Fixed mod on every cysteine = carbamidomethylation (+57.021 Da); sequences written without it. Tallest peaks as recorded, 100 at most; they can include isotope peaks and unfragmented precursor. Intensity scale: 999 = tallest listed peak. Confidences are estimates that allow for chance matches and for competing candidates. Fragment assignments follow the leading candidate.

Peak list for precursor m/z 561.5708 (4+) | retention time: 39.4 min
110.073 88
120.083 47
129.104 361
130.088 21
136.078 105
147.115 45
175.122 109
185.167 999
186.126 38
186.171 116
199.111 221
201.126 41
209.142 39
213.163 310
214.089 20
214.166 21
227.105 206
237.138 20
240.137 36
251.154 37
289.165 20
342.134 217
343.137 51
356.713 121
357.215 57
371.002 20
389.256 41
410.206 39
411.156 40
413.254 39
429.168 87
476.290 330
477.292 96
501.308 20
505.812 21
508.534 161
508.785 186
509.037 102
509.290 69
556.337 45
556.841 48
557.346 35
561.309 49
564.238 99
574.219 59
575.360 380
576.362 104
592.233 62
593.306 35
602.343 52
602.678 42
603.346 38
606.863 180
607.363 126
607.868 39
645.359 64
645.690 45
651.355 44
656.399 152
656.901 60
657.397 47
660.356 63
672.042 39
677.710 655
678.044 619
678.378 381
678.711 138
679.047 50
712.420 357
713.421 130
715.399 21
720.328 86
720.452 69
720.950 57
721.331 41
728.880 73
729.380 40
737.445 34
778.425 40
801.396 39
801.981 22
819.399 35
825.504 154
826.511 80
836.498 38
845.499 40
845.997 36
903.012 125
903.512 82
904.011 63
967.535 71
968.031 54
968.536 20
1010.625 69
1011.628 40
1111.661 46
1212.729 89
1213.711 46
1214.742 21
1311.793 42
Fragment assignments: 110.073 imm H | 136.078 imm Y | 175.122 y1 | 185.167 a2 | 186.126 y3-H2O 2+ | 186.171 a2 iso1 | 199.111 PE-CO internal | 201.126 VT internal | 209.142 HV-CO internal | 213.163 b2 | 214.166 b2 iso1 | 227.105 PE internal | 237.138 HV internal | 251.154 LH internal | 342.134 PED internal | 343.137 PED internal iso1 | 356.713 y6 2+ | 357.215 y6 2+ iso1 | 389.256 y3 | 413.254 y7 2+ | 429.168 PEDS internal | 476.290 y4 | 477.292 y4 iso1 | 505.812 y9 2+ | 508.534 y18 4+ | 508.785 y18 4+ iso1 | 509.037 y18 4+ iso2 | 509.290 y18 4+ iso3 | 556.337 y10 2+ | 556.841 y10 2+ iso1 | 557.346 y10 2+ iso2 | 575.360 y5 | 576.362 y5 iso1 | 592.233 PEDSY internal | 602.343 y16 3+ | 602.678 y16 3+ iso1 | 606.863 y11 2+ | 607.363 y11 2+ iso1 | 607.868 y11 2+ iso2 | 645.359 y17 3+ | 645.690 y17 3+ iso1 | 656.399 y12 2+ | 656.901 y12 2+ iso1 | 657.397 y12 2+ iso2 | 677.710 y18 3+ | 678.044 y18 3+ iso1 | 678.378 y18 3+ iso2 | 678.711 y18 3+ iso3 | 712.420 y6 | 713.421 y6 iso1 | 715.399 y19 3+ | 720.328 PEDSYK internal | 720.452 y13 2+ | 720.950 y13 2+ iso1 | 721.331 PEDSYK internal iso1 | 801.981 y14 2+ | 825.504 y7 | 826.511 y7 iso1 | 836.498 y15-H2O 2+ | 845.499 y15 2+ | 845.997 y15 2+ iso1 | 903.012 y16 2+ | 903.512 y16 2+ iso1 | 904.011 y16 2+ iso2 | 967.535 y17 2+ | 968.031 y17 2+ iso1 | 968.536 y17 2+ iso2 | 1010.625 y9 | 1011.628 y9 iso1 | 1212.729 y11 | 1311.793 y12
Best hit: VLPEDSYKVTTGKLHVSLTR
P(correct): 99%
PTMs: none; Molecular formula: C100H167N27O31; Calculated mass: 2242.2321 Da; Precursor error: +9.8 ppm; Protein match: Omega-hydroxyceramide transacylase (PNPLA1, Q8N8W4); Position in protein: 107-126; Species: Homo sapiens; Measured neutral mass: 2242.254 Da

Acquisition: Organism: Homo sapiens. The protein sample was treated with trypsin for digestion. Fragmentation was done with HCD.